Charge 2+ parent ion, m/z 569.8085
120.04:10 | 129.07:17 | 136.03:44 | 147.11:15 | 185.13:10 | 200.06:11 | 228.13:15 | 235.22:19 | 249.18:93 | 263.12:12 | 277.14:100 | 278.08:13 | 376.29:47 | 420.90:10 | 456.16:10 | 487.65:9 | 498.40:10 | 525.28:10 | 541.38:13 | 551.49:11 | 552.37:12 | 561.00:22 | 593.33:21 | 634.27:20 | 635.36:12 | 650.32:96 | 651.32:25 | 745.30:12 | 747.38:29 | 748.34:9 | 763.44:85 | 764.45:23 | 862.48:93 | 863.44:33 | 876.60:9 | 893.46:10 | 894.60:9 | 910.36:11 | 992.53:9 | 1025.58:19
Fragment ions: y1 +K at 147.11, y6 at 593.33, y7 +G at 650.32, y8 +I at 763.44, y9 +V at 862.48, y10 +Y at 1025.58, b2 +IY at 277.14, b3 +V at 376.29, b10 at 992.53, y1-H2O at 129.07, a2 at 249.18, precursor-H2O 2+ at 561.00, immonium Y at 136.03, y7 iso1 at 651.32, y8 iso1 at 764.45, y9 iso1 at 863.44
Rank 1: IYVIGGSNSTK (confidence 99%)
Elemental formula: C50H83N13O17
Calculated mass: 1137.6030 Da
Share of listed intensity explained: 71%
Protein match: Kelch repeat-containing protein (Ccel_1097, B8HZV6)
Protein positions: 1393-1403
Taxon: Ruminiclostridium cellulolyticum
Precursor neutral mass: 1137.602 Da

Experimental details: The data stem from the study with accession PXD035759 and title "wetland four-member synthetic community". Sample details: organism: Ruminiclostridium cellulolyticum + Desulfovibrio vulgaris + Methanospirillum hungatei + Methanosaeta concilii; strain: H10 + Hildenborough + JF-1 + GP6; material: cells (quad-culture cell pellet); medium: modified VM medium with 10 g/L cellulose. Protease for the digest: trypsin. Data were collected with HCD fragmentation on LTQ Orbitrap Elite. Fragment m/z values are accurate only to about 0.5.